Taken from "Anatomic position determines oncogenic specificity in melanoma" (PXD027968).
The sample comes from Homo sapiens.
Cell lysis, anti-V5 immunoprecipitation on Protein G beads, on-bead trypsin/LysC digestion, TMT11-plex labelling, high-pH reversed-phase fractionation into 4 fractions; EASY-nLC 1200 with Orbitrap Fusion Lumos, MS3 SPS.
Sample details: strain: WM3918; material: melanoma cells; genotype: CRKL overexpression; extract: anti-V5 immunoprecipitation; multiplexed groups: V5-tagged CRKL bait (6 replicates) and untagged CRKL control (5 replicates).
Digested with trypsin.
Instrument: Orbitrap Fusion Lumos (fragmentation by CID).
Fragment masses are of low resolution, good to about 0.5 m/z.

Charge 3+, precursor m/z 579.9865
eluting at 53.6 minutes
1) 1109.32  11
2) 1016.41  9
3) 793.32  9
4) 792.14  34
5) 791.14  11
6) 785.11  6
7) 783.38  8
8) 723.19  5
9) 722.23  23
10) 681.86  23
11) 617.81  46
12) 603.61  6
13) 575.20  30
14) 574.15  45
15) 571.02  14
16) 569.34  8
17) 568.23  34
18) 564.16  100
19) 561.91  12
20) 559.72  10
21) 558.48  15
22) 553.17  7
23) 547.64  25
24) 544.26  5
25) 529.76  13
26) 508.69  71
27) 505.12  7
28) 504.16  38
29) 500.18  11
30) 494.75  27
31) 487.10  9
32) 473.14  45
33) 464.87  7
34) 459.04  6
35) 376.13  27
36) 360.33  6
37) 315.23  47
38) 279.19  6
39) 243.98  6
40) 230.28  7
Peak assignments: 508.69 = b7++, 315.23 = b3++, 617.81 = b9++, 473.14 = b6++, 574.15 = precursor-H2O+++, 504.16 = y2, 575.20 = y3, 376.13 = y1, 681.86 = b10++, 722.23 = y4, 500.18 = b7-NH3++ or b7-H2O++, 1109.32 = y8, 1016.41 = b7, 487.10 = y2-NH3, 505.12 = y2 M+1, 603.61 = y9-H2O++, 723.19 = y4 M+1
First choice: [TMT6plex]-RQDMANAFAQK[TMT6plex]
How sure: very high
Modifications: a TMT 6/10/11-plex tag on the N-terminus and a TMT 6/10/11-plex tag on K11 | Monoisotopic mass: 1736.9398 Da | Precursor error: -1.2 ppm | Cleavages seen: 6 of 10 | Protein match: Engulfment and cell motility protein 2 (ELMO2, Q96JJ3) | Species: Homo sapiens